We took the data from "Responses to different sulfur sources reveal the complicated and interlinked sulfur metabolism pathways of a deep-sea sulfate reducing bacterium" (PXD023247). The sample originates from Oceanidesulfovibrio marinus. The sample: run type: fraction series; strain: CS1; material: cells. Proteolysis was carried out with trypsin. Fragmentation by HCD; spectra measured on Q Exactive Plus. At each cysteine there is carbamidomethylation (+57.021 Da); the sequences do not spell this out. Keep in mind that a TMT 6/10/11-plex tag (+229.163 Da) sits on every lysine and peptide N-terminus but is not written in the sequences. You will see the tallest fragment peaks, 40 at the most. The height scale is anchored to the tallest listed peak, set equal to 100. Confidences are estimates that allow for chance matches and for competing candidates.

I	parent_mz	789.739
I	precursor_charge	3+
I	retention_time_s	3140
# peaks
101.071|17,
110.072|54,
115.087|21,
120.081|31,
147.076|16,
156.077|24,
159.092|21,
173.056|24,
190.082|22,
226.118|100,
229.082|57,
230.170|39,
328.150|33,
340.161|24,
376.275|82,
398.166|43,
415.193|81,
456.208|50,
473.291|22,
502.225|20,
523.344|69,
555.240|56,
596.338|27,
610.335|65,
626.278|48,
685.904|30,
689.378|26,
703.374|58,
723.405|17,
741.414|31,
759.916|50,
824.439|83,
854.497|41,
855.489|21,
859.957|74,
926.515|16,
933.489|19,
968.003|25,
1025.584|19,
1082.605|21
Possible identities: {"ATAPEGVAVGHWLEAFSPQNG": "secure"}
Molecular formula: C104[13C]4H160N27[15N]O32
Share of listed intensity explained: 59%
Cleavages seen: 12 of 20
Precursor neutral mass: 2366.195 Da
Residues the ladder does not order: A1-A3, P4-A8, P18-Q19, N20-G21
Peaks accounted for:
101.071,imm Q
110.072,imm H
120.081,imm F
159.092,imm W
173.056,y2-NH3
190.082,y2
226.118,internal PQ
230.170,intact tag
340.161,internal PQN
398.166,y4-NH3
415.193,y4
473.291,b3
502.225,y5
610.335,b11++
703.374,b12++
759.916,b13++
824.439,b14++
859.957,b15++
926.515,b8
933.489,b16++
968.003,b17-H2O++
1025.584,b9
1082.605,b10